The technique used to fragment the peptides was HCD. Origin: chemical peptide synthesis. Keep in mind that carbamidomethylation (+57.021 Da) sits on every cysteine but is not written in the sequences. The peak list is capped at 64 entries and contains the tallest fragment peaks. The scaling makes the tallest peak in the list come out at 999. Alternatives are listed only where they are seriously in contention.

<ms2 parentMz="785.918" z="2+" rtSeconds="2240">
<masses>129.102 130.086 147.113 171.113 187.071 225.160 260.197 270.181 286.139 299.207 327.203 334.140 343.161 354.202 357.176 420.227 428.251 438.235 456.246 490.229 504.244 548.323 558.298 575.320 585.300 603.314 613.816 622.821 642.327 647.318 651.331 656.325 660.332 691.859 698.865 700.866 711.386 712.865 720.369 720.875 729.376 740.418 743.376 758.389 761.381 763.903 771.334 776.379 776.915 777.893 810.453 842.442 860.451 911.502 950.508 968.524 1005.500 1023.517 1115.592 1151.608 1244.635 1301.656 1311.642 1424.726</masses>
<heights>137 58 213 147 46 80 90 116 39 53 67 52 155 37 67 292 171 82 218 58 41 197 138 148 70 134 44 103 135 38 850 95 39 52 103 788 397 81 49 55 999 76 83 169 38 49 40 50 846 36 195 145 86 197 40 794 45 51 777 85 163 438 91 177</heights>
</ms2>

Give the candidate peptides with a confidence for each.
IGVGEFGTVYKCIK, probability 99%

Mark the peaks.
147.113 is y1, 260.197 is y2, 420.227 is y3, 548.323 is y4, 711.386 is y5, 810.453 is y6, 911.502 is y7, 968.524 is y8, 1115.592 is y9, 558.298 is y9^2, 1244.635 is y10, 622.821 is y10^2, 1301.656 is y11, 651.331 is y11^2, 700.866 is y12^2, 729.376 is y13^2, 171.113 is b2, 270.181 is b3, 327.203 is b4, 456.246 is b5, 603.314 is b6, 660.332 is b7, 761.381 is b8, 860.451 is b9, 1023.517 is b10, 1151.608 is b11, 1311.642 is b12, 656.325 is b12^2, 1424.726 is b13, 712.865 is b13^2, 129.102 is y1-H2O, 130.086 is y1-NH3, 950.508 is y8-H2O, 613.816 is y10-H2O^2, 691.859 is y12-H2O^2, 720.369 is y13-H2O^2, 438.235 is b5-H2O, 585.300 is b6-H2O, 642.327 is b7-H2O, 743.376 is b8-H2O, 842.442 is b9-H2O, 1005.500 is b10-H2O, 647.318 is b12-H2O^2, 299.207 is a4, 428.251 is a5, 575.320 is a6, 776.915 is prec-H2O^2, 187.071 is int. GE, 286.139 is int. VGE, 334.140 is int. GEF, 343.161 is int. GVGE, 720.875 is y13-H2O^2 isotope

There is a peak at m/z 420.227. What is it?
m/z 420.227 corresponds to y3, i.e. the last 3 residues (CIK), charge 1+.

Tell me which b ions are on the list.
b2, b3, b4, b5, b6, b7, b8, b9, b10, b11, b12 and b13.

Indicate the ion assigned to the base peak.
The ion y13^2 accounts for m/z 729.376: the last 13 residues (GVGEFGTVYKCIK), charge 2+.